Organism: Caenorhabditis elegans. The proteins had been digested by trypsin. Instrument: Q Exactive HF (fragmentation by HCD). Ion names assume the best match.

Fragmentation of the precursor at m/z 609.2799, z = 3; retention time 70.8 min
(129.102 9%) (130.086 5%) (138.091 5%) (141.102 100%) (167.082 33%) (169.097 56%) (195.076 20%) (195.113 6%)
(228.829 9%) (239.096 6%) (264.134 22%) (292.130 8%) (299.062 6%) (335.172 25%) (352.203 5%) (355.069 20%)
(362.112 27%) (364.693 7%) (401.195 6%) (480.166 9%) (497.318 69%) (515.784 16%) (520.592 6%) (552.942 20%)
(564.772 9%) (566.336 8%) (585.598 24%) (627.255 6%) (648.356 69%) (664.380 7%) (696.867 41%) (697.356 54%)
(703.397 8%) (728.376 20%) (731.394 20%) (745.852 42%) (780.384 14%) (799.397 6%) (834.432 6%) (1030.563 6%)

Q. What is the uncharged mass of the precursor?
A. 1824.818 Da, found by subtracting 1.00728 from the m/z and multiplying the difference by 3.

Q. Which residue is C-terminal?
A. K, lysine.

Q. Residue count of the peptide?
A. 16 amino acid residues.

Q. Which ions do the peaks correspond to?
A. 497.318 (y4) | 401.195 (y6^2) | 564.772 (y9^2) | 697.356 (y12^2) | 585.598 (y15^3) | 169.097 (b2) | 627.255 (b6) | 129.102 (y1-H2O) | 130.086 (y1-NH3) | 566.336 (y5-H3PO4) | 703.397 (y6-H3PO4) | 352.203 (y6-H3PO4^2) | 834.432 (y7-H3PO4) | 1030.563 (y9-H3PO4) | 515.784 (y9-H3PO4^2) | 648.356 (y12-H3PO4^2) | 780.384 (y14-H3PO4^2) | 335.172 (b4-H3PO4) | 141.102 (a2) | 195.113 (int(PP)) | 362.112 (int(PPS[Phospho]))

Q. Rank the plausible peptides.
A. APPS[Phospho]PPAPVMHS[Phospho]PPRK
Match confidence: near certain